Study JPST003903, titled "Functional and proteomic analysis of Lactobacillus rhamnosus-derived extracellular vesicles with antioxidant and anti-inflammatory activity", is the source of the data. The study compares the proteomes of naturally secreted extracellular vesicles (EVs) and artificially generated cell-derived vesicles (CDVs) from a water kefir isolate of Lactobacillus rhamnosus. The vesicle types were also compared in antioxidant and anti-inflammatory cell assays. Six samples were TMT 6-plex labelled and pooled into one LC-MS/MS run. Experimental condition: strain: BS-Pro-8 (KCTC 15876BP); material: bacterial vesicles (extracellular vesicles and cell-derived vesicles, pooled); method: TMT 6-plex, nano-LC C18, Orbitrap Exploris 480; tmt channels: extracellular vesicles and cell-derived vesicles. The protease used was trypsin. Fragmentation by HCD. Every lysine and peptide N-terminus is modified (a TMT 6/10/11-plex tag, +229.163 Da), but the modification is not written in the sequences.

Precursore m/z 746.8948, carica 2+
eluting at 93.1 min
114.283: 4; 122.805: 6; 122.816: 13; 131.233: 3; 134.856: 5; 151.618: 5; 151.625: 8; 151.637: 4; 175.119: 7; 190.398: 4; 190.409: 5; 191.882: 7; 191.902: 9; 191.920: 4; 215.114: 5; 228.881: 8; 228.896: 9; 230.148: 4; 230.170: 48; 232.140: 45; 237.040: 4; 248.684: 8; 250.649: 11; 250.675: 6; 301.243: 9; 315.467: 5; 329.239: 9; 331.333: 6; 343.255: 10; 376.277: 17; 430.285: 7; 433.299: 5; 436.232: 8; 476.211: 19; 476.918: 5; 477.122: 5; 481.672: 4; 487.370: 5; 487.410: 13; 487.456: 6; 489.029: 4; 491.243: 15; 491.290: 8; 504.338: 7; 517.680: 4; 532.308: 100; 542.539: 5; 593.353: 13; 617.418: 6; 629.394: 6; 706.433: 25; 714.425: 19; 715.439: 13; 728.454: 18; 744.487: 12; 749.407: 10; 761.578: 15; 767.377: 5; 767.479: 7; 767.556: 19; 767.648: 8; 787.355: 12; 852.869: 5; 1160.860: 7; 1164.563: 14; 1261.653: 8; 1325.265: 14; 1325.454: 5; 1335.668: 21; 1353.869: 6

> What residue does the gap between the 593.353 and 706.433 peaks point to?
Difference 113.080, in line with leucine or isoleucine (L/I) (residue mass 113.084).

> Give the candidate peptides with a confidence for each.
VTYLPVDEN[+0.9840]GR (99%)

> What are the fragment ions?
175.12,y1
215.11,y2-NH3
230.17,tag ion
232.14,y2
301.24,a1
329.24,b1
430.29,b2
476.21,y4
593.35,b3
706.43,b4
787.36,y7
1164.56,y10
1261.65,b9